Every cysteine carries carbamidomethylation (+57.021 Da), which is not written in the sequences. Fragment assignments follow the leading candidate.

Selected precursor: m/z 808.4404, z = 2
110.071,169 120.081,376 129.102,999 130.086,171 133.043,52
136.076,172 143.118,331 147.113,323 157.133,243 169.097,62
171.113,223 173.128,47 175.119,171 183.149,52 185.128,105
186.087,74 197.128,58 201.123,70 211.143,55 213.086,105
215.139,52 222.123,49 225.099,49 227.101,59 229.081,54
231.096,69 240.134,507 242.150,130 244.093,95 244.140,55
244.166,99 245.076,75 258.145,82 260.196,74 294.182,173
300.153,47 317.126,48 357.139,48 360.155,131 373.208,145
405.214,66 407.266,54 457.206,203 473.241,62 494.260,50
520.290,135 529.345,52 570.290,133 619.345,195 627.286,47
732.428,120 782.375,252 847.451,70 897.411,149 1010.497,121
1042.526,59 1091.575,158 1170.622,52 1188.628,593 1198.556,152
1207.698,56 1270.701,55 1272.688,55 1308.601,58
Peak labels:
120.081,imm. F
129.102,y(1)-H2O
130.086,y(1)-NH3
143.118,a(2)
147.113,y(1)
171.113,b(2)
260.196,y(2)
300.153,b(3)
360.155,PFD internal
407.266,y(3)
457.206,PPFD internal
473.241,PFDL internal
570.290,PPFDL internal
619.345,y(5)
732.428,y(6)
847.451,y(7)
1091.575,y(9)
1170.622,y(10)-H2O
1188.628,y(10)
Best candidate: GIEKPPFDLPDFIK
Assignment confidence: 99%
PTMs: none | Monoisotopic mass: 1614.8657 Da | Share of listed intensity explained: 49%

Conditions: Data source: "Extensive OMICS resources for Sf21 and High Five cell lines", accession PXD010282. Organisms in this study: Spodoptera frugiperda and Trichoplusia ni. The sample: strain: Sf21; material: cells; extract: tryptic peptides, high pH reversed-phase prefractionated; method: MaxQuant Andromeda peak list, HCD FTMS. The digesting enzyme was trypsin. Fragment m/z values are singly charged equivalents where a charge could be assigned, and as recorded otherwise.